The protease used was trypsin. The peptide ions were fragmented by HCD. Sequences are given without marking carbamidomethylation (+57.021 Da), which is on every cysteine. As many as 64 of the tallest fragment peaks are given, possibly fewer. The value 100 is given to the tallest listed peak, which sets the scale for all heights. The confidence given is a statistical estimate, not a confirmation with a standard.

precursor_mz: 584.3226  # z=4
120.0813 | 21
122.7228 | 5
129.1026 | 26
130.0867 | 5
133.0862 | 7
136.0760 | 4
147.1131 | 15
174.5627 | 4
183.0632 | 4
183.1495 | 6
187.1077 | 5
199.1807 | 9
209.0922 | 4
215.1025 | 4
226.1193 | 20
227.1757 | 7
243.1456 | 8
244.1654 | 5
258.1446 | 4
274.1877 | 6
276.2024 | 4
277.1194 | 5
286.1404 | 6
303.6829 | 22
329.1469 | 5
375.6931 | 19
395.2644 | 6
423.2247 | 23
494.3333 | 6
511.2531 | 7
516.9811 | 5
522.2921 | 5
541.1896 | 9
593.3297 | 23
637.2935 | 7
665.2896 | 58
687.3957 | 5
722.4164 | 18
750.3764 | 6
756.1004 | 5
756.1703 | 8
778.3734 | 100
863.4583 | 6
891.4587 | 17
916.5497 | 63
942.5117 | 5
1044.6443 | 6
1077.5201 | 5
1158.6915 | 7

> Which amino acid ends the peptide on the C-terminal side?
Lysine, K.

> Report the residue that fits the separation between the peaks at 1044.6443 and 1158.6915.
Between the peaks lies a gap of 114.0472, matching asparagine (N), for which the residue mass is 114.0429.

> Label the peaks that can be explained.
y(1) at 147.1131, y(3) at 423.2247, y(4) at 522.2921, y(5) at 593.3297, y(8) at 916.5497, y(9) at 1044.6443, y(10) at 1158.6915, y(13)^2 at 722.4164, b(5) at 665.2896, b(6) at 778.3734, b(7) at 891.4587, b(9) at 1077.5201, y(1)-H2O at 129.1026, y(1)-NH3 at 130.0867, y(2)-H2O at 258.1446, a(5) at 637.2935, a(6) at 750.3764, a(7) at 863.4583, internal-DV-CO at 187.1077, internal-LI-CO at 199.1807, internal-DV at 215.1025, internal-LI at 227.1757, internal-NK at 243.1456, internal-FE at 277.1194, internal-ADV at 286.1404, internal-DVN at 329.1469, internal-PIIA at 395.2644, internal-PIIAV at 494.3333, imm. F at 120.0813, imm. Y at 136.0760

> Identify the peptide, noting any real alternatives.
  SERYELIADVNKPIIAVFEK - secure

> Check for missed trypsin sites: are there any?
Count: 1. Location: after R3.

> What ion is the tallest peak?
m/z 778.3734 represents b(6), namely the first 6 residues (SERYEL), charge 1+.